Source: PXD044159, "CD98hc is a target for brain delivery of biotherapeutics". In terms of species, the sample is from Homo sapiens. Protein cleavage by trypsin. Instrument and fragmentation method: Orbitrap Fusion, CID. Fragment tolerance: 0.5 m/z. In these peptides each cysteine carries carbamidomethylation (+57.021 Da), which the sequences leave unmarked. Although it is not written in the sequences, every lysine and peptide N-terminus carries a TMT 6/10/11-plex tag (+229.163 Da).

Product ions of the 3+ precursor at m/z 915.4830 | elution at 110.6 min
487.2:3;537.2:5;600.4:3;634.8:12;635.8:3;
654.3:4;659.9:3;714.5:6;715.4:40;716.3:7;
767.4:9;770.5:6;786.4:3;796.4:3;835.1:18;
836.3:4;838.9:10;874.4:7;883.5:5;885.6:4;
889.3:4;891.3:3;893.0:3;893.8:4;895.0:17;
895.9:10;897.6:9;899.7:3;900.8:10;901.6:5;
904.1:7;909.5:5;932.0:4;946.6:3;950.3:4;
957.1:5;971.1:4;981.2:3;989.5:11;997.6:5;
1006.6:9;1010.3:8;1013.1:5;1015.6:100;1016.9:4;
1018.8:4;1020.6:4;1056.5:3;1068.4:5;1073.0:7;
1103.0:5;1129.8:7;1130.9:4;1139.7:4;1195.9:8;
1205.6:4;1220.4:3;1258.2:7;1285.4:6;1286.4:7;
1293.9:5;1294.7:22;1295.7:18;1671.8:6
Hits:
1) GSILDAMRPQQLHATEITSSGFR - almost certain
Mods: only the fixed ones | Chemical formula: C115[13C]4H195N34[15N]O37S | Matched intensity: 47% | Backbone bonds with an ion: 11 of 22 | From protein: von Willebrand factor A domain-containing protein 1 (VWA1, Q6PCB0) | Residues: 207-229 | Observed mass: 2743.427 Da
Assignments: 487.2 b3 | 600.4 b4 | 654.3 y6 | 659.9 y12 2+ | 715.4 b5 | 716.3 b5 M+1 | 767.4 y7 | 770.5 b12 2+ | 786.4 b6 | 838.9 b13 2+ | 874.4 b14 2+ | 989.5 b16 2+ | 997.6 y9 | 1006.6 y18-H2O 2+ | 1015.6 y18 2+ | 1068.4 y10 | 1073.0 y19 2+ | 1129.8 y20 2+ | 1205.6 y11 | 1671.8 y15